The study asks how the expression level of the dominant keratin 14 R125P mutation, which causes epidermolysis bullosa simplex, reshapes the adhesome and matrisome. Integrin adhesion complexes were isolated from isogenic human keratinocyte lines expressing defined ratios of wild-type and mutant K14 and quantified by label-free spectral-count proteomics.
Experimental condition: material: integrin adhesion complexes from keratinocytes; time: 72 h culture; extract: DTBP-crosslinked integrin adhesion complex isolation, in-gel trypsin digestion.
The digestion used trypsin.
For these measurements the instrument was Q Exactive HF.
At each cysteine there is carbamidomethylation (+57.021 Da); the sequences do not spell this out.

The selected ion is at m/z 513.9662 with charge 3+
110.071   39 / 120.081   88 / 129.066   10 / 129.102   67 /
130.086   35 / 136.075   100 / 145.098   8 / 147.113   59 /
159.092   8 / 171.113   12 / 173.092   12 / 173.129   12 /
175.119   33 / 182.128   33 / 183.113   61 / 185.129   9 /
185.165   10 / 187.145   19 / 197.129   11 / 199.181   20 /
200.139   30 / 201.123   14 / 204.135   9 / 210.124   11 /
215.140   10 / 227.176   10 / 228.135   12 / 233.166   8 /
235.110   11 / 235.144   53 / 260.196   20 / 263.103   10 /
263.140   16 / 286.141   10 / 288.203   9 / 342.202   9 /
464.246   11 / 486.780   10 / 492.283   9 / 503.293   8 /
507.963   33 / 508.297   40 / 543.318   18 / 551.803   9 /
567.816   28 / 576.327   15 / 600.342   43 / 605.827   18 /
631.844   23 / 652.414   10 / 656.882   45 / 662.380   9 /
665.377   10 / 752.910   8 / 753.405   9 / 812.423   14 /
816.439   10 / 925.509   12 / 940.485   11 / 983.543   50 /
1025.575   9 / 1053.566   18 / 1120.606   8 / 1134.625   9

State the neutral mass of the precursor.
1538.877 Da [(m/z − 1.00728) × 3].

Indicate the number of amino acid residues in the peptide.
The peptide has 13 residues.

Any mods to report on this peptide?
No reportable modification.

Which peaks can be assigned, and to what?
147.113 → y1 +K
260.196 → y2 +L
816.439 → y7
486.780 → y8^2 +R
543.318 → y9^2 +L
600.342 → y10^2 +N
656.882 → y11^2 +L
228.135 → b2 +QV
129.102 → y1-H2O
130.086 → y1-NH3
210.124 → b2-H2O
503.293 → b9-H2O^2
1134.625 → b10-H2O
567.816 → b10-H2O^2
631.844 → b11-H2O^2
200.139 → a2
507.963 → prec-H2O^3
508.297 → prec-NH3^3

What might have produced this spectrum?
QVLNLRGELEQLK (prob. 99%)

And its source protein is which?
EMILIN-3 (EMILIN3, Q9NT22), residues 650 to 662.

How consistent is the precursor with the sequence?
Calculation gives m/z 513.9666, hence an error of -0.8 ppm.

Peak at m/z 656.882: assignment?
What appears at m/z 656.882 is y11^2, namely the last 11 residues (LNLRGELEQLK), charge 2+.

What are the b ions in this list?
b2.